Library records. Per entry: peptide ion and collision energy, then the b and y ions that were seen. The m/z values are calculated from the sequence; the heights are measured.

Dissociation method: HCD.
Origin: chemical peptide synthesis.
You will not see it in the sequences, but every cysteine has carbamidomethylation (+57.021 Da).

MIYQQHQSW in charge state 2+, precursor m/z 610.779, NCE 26
205.097 15 y1
245.132 44 b2
292.129 14 y2
408.195 8 b3
420.188 4 y3
465.219 2 b7++
488.717 24 y7++
508.735 5 b8++
536.254 2 b4
545.259 6 y8++
557.247 17 y4
664.312 2 b5
685.305 26 y5
801.371 3 b6
813.364 17 y6
929.430 8 b7
976.427 100 y7
1016.462 14 b8
1089.511 11 y8

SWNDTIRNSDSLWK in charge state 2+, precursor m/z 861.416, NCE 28
147.113 41 y1
274.119 21 b2
333.192 80 y2
533.308 39 y4
610.325 22 y10++
638.781 14 b11++
724.860 21 y12++
788.363 20 b13++
1189.523 46 b10
1276.555 28 b11
1389.639 100 b12
1575.719 38 b13

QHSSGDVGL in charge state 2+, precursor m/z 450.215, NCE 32
132.102 100 y1
189.123 82 y2
266.125 17 b2
288.192 3 y3
306.622 5 b6++
353.157 8 b3
440.189 2 b4
497.210 5 b5
612.237 37 b6
711.306 12 b7
768.327 22 b8

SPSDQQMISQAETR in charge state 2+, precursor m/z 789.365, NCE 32
175.119 12 y1
185.092 26 b2
272.124 11 b3
276.167 31 y2
387.151 23 b4
405.209 8 y3
476.246 19 y4
515.210 15 b5
604.305 16 y5
643.268 13 b6
653.806 2 y11++
691.337 100 y6
697.322 9 y12++
745.849 18 y13++
774.309 8 b7
804.421 65 y7
887.393 5 b8
935.461 85 y8
1063.520 54 y9
1191.579 28 y10
1306.606 28 y11
1393.638 33 y12

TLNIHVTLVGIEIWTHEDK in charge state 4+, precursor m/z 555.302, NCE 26
147.113 14 y1
215.139 28 b2
262.140 4 y2
329.182 4 b3
339.700 4 b6++
391.182 4 y3
408.188 9 y6++
464.730 9 y7++
528.241 5 y4
529.251 14 y8++
547.294 4 y14+++
579.325 5 b5
592.981 11 y15+++
614.304 44 y10++
629.289 13 y5
630.676 9 y16+++
663.838 20 y11++
668.690 100 y17+++
706.385 18 y18+++
720.380 14 y12++
770.904 12 y13++
815.368 26 y6
820.438 10 y14++
888.968 13 y15++
892.525 10 b8
928.452 15 y7
1048.615 3 b10
1057.495 10 y8

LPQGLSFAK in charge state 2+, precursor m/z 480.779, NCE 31
147.113 8 y1
211.144 5 b2
218.150 6 y2
283.171 1 y5++
339.203 2 b3
365.218 3 y3
375.711 1 y7++
396.224 3 b4
424.237 100 y8++
452.250 7 y4
565.334 2 y5
596.340 1 b6
622.356 32 y6
750.414 20 y7
847.467 13 y8

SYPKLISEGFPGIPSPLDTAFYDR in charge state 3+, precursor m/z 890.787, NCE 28
175.119 5 y1
251.103 7 b2
290.146 1 y2
348.155 1 b3
395.229 2 b7++
453.209 3 y3
488.261 1 b9++
549.267 44 y9++
561.795 3 b10++
589.334 3 b5
592.783 5 y10++
600.278 5 y4
610.322 2 b11++
638.832 7 b12++
641.309 58 y11++
671.315 3 y5
695.374 3 b13++
697.851 3 y12++
702.419 6 b6
772.362 10 y6
774.888 20 y14++
789.451 1 b7
848.422 1 y15++
887.389 8 y7
918.493 2 b8
975.515 7 b9
1000.473 2 y8
1097.526 19 y9
1122.583 26 b10
1184.558 6 y10
1210.628 1 y22++
1276.657 18 b12
1281.611 100 y11
1389.741 18 b13
1451.717 2 y13
1548.769 3 y14
1573.826 1 b15

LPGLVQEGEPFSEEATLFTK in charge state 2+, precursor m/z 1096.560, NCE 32
147.113 13 y1
211.144 11 b2
248.160 31 y2
268.166 100 b3
381.250 38 b4
395.229 39 y3
480.318 32 b5
508.313 17 y4
608.377 15 b6
609.361 25 y5
635.322 3 y11++
680.398 18 y6
737.419 17 b7
794.441 5 b8
809.440 12 y7
906.439 4 y16++
923.483 46 b9
938.483 8 y8
1025.515 12 y9
1040.018 14 y19++
1167.604 8 b11
1254.636 4 b12
1269.636 63 y11
1383.679 5 b13
1398.679 6 y12
1455.700 32 y13
1584.743 16 y14
1712.801 11 y15
1811.870 6 y16

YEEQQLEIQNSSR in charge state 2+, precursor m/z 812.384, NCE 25
262.151 14 y2
293.113 36 b2
349.183 16 y3
422.156 23 b3
463.226 32 y4
550.214 23 b4
591.284 83 y5
601.810 7 y10++
666.331 14 y11++
678.273 29 b5
704.369 66 y6
791.357 26 b6
833.411 94 y7
920.400 16 b7
946.495 100 y8
1033.484 10 b8
1074.554 66 y9
1161.542 7 b9
1202.612 29 y10
1331.655 31 y11

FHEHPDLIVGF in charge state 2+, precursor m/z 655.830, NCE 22
166.086 45 y1
223.108 42 y2
285.135 6 b2
322.176 33 y3
438.704 23 b7++
495.246 75 b8++
544.780 100 b9++
551.236 10 b4
573.291 76 b10++
876.400 17 b7
989.484 91 b8
1088.552 40 b9
1145.574 19 b10